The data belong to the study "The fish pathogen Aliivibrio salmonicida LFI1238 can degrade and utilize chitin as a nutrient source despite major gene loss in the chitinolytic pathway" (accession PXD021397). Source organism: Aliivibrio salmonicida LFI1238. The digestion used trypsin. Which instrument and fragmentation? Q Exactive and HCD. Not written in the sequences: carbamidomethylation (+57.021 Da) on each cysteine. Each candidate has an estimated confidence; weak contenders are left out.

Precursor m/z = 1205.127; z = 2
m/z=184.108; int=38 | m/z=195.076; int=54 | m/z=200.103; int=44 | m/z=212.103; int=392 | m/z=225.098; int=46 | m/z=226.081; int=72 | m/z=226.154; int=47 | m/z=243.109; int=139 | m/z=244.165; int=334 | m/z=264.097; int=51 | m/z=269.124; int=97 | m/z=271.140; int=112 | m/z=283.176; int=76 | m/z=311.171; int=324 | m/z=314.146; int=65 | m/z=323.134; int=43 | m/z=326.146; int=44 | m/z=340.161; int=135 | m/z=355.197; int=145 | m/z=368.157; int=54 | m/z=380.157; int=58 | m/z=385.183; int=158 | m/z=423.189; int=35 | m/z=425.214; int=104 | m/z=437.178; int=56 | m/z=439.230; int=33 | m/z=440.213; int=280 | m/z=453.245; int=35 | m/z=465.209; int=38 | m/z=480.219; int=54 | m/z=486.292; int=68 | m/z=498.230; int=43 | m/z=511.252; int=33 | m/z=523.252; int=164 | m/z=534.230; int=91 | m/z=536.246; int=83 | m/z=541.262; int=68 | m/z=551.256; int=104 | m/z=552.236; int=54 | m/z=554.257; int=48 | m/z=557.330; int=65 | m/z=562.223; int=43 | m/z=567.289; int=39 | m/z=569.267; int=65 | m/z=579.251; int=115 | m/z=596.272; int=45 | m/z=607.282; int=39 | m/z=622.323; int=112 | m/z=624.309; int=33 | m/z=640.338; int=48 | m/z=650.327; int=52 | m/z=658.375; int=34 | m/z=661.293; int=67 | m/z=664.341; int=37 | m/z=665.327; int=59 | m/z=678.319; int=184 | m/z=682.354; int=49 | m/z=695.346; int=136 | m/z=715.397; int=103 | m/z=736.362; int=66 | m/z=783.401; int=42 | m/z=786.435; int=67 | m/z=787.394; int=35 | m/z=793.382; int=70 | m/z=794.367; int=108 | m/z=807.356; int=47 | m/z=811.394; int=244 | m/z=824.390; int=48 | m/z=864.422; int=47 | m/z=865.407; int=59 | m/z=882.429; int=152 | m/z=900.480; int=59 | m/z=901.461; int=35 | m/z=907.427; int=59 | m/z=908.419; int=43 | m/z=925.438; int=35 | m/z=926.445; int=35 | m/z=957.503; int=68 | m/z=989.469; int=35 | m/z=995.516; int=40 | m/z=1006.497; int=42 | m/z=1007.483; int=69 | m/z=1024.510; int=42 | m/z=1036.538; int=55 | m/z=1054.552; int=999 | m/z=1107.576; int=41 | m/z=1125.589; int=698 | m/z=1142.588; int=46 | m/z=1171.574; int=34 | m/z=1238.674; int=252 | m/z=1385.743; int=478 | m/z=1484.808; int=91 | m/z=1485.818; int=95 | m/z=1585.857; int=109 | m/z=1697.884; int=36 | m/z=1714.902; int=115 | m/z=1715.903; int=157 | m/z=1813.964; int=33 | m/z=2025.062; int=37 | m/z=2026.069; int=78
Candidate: AAQNPNVETVFIAPGNAGTALEPK
Chance of being right: 99%
Mods: none
Elemental formula: C106H169N29O35
Backbone bonds with an ion: 18 of 23
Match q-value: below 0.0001
Protein match: Phosphoribosylamine--glycine ligase (purD, B6ENA9)
Position in protein: 19-42
Taxon: Aliivibrio salmonicida
Interpreted peaks: 184.108 -> internal NP-CO | 200.103 -> internal AQ | 212.103 -> internal NP | 226.154 -> y2-H2O | 243.109 -> internal QN | 244.165 -> y2 | 269.124 -> internal PGN | 271.140 -> b3 | 311.171 -> internal PNV | 314.146 -> internal AQN | 326.146 -> internal NPN | 340.161 -> internal QNP | 355.197 -> y3-H2O | 368.157 -> b4-NH3 | 385.183 -> b4 | 425.214 -> internal NPNV | 440.213 -> internal PNVE | 465.209 -> b5-NH3 | 486.292 -> y4 | 498.230 -> internal PGNAGT | 541.262 -> internal PNVET | 557.330 -> y5 | 579.251 -> b6-NH3 | 596.272 -> b6 | 658.375 -> y6 | 678.319 -> b7-NH3 | 695.346 -> b7 | 715.397 -> y7 | 786.435 -> y8 | 807.356 -> b8-NH3 | 824.390 -> b8 | 900.480 -> y9 | 907.427 -> b9-H2O | 908.419 -> b9-NH3 | 925.438 -> b9 | 926.445 -> b9 isotope | 957.503 -> y10 | 1006.497 -> b10-H2O | 1007.483 -> b10-NH3 | 1024.510 -> b10 | 1036.538 -> y11-H2O | 1054.552 -> y11 | 1107.576 -> y12-H2O | 1125.589 -> y12 | 1171.574 -> b11 | 1238.674 -> y13 | 1385.743 -> y14 | 1484.808 -> y15 | 1485.818 -> y15 isotope | 1585.857 -> y16 | 1697.884 -> y17-NH3 | 1714.902 -> y17 | 1715.903 -> y17 isotope | 1813.964 -> y18 | 2025.062 -> y20 | 2026.069 -> y20 isotope